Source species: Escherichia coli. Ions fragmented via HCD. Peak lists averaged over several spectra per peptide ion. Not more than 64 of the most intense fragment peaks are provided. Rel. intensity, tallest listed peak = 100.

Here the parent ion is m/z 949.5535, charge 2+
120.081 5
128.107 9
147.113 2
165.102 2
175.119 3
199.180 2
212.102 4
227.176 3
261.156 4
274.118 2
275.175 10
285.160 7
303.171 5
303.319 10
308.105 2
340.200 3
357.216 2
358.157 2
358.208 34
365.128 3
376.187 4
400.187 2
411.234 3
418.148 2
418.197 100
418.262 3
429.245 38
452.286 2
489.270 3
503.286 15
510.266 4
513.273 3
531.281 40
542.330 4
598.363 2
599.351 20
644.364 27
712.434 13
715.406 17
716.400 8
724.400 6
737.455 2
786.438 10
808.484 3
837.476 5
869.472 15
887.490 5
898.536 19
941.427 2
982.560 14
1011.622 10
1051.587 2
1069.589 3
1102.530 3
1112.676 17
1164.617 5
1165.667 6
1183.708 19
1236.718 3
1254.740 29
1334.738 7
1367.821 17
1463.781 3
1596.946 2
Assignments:
120.08: Imm-F
128.11: a1
147.11: y1
199.18: int II-CO
212.10: int PN
227.18: int II
261.16: y2
275.18: a2
285.16: b2-H2O
303.17: b2
340.20: y3-H2O
357.22: int IAAT
358.21: y3
376.19: int FDI
400.19: b3-H2O
411.23: y4-H2O
418.20: b3
429.25: y4
489.27: int FDII
503.29: a4
513.27: b4-H2O
531.28: b4
542.33: y5
599.35: y6
644.36: b5
712.43: y7
715.41: b6
716.40: b6+i
786.44: b7
869.47: b8-H2O
887.49: b8
898.54: y9
982.56: b9-H2O
1011.62: y10
1069.59: b10-H2O
1112.68: y11
1183.71: y12
1236.72: y13-H2O
1254.74: y13
1367.82: y14
Top candidate: (+42.01)-LFDIIAATISVLGIAPNK
Confidence: very strong, 99%
Modified residues: acetylation on the N-terminus | Bond coverage: 15 of 17 | Protein's organism: Escherichia coli | Residues the ladder does not order: L1-F2, S10-V11